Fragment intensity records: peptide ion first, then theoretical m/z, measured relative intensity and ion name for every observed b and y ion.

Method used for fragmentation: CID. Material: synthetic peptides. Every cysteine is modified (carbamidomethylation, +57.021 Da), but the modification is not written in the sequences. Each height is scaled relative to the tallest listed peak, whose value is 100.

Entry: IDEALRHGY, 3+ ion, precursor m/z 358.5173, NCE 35
182.0812 1 y_1
229.1183 3 b_2
239.1026 1 y_2
349.6952 3 b_6^2
418.2247 1 b_7^2
423.2169 15 y_7^2
446.7354 1 b_8^2
480.7303 100 y_8^2

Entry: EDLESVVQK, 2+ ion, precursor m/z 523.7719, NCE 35
245.0768 6 b_2
275.1714 23 y_2
345.1951 1 y_6^2
358.1609 5 b_3
374.2398 66 y_3
401.7371 9 y_7^2
459.2505 3 y_8^2
473.3082 26 y_4
487.2035 10 b_4
560.3402 100 y_5
574.2355 2 b_5
673.3039 5 b_6
689.3828 33 y_6
772.3723 5 b_7
802.4669 13 y_7
900.4309 5 b_8
917.4938 2 y_8

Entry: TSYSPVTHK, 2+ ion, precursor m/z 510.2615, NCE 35
147.1128 2 y_1
189.0870 17 b_2
242.6475 1 y_4^2
284.1717 6 y_2
291.1739 5 y_5^2
334.6899 5 y_6^2
352.1503 8 b_3
385.2194 9 y_3
416.2216 100 y_7^2
437.2087 6 b_8^2
439.1823 19 b_4
459.7376 32 y_8^2
484.2878 32 y_4
536.2351 2 b_5
581.3406 83 y_5
635.3035 7 b_6
668.3726 80 y_6
736.3512 2 b_7
831.4359 88 y_7
873.4101 15 b_8
918.4680 4 y_8

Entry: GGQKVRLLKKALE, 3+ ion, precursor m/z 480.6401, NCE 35
148.0604 8 y_1
243.1088 7 b_3
261.1445 8 y_2
313.6903 11 b_6^2
370.2323 8 b_7^2
371.2037 3 b_4
407.7735 5 y_7^2
426.7743 11 b_8^2
460.2766 13 y_4
470.2722 7 b_5
485.8240 3 y_8^2
490.8218 13 b_9^2
535.3582 34 y_9^2
554.8693 13 b_10^2
588.3715 13 y_5
590.3879 49 b_11^2
599.4057 43 y_10^2
626.3733 2 b_6
646.9299 100 b_12^2
663.4350 18 y_11^2
701.4556 3 y_6
739.4573 3 b_7
814.5397 3 y_7
852.5414 8 b_8
980.6364 3 b_9

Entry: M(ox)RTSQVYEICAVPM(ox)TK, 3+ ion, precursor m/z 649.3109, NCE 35
304.1438 1 b_2
331.6807 2 y_6^2
411.6960 5 y_7^2
441.7105 3 b_7^2
468.2381 7 y_8^2
492.2235 55 b_4
506.2318 13 b_8^2
532.7594 3 y_9^2
562.7739 26 b_9^2
591.3171 15 y_5
614.2910 7 y_10^2
620.2820 7 b_5
642.7892 8 b_10^2
662.3542 10 y_6
663.8253 3 y_11^2
678.3077 28 b_11^2
719.3505 21 b_6
727.8420 100 b_12^2
771.3705 2 y_13^2
776.3683 3 b_13^2
821.8944 2 y_14^2
822.3848 16 y_7
849.8860 4 b_14^2
882.4138 3 b_7
899.9449 2 y_15^2
900.4099 9 b_15^2
935.4689 3 y_8
1011.4564 8 b_8
1064.5115 2 y_9
1124.5405 4 b_9

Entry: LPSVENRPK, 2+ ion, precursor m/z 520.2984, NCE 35
211.1441 4 b_2
244.1656 3 y_2
298.1761 2 b_3
371.7140 1 y_6^2
397.2445 2 b_4
400.2667 7 y_3
415.2299 15 y_7^2
447.2456 3 b_8^2
463.7563 100 y_8^2
514.3096 8 y_4
643.3522 16 y_5
742.4206 7 y_6
796.4312 5 b_7
829.4526 23 y_7
926.5054 3 y_8